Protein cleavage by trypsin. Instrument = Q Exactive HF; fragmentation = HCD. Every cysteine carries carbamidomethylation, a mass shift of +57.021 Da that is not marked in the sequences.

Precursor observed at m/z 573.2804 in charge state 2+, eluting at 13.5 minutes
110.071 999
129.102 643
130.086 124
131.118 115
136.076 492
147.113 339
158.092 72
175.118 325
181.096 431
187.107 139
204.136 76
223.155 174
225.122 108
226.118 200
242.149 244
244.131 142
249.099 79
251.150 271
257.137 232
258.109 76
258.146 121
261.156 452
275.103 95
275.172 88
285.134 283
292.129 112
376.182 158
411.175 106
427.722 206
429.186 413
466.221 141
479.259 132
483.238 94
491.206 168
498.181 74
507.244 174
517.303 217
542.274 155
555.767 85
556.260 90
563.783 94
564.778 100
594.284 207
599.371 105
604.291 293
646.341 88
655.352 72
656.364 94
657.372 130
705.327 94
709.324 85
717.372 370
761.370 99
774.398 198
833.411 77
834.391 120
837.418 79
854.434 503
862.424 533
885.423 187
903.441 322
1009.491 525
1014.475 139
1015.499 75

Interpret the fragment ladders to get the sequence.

At charge 2+, a precursor m/z of 573.2804 gives a neutral mass of 1144.546 Da.

y ladder as read from the C-terminus, with water plus a proton (19.018) as the base:
y1 147.113: +128.095 = K
y2 261.156: +114.043 = N
y3 376.182: +115.026 = D
y4 491.206: +115.024 = D
y5 604.291: +113.085 = L/I
y6 717.372: +113.081 = L/I
y7 854.434: +137.062 = H
Spacing between the final y ion and MH+: 291.12 = possibly Q + Y (order not shown)

b series, read from the N-terminus, starting from a proton (1.007):
b2 292.129: +291.122 = possibly Q + Y (order not shown)
b3 429.186: +137.057 = H
b4 542.274: +113.088 = L/I
b5 655.352: +113.078 = L/I
b7 885.423: +230.071 = possibly D + D, or E + T (order not shown)
Subtract the last b ion from the whole peptide (MH+, less water): 242.12 = possibly E + L/I, or K + N, or N + Q (order not shown)

What the steps support is [291.122 Da]HLLDDNK; they leave the rest open. Leu and Ile weigh the same, so both are written L.

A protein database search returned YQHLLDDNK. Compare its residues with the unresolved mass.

YQ accounts for the 291.122 gap (calc. 291.122).
The peptide's calculated mass is 1144.551 Da.

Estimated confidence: 0.99
Peak annotations:
110.071 Imm-H
129.102 y1-H2O
130.086 y1-NH3
136.076 Imm-Y
147.113 y1
223.155 HL-CO internal
244.131 y2-NH3
251.150 HL internal
261.156 y2
275.103 b2-NH3
292.129 b2
376.182 y3
411.175 b3-H2O
427.722 y7²⁺
429.186 b3
479.259 HLLD internal
483.238 y8-NH3²⁺
491.206 y4
542.274 b4
564.778 precursor-NH3²⁺
604.291 y5
655.352 b5
717.372 y6
837.418 y7-NH3
854.434 y7
885.423 b7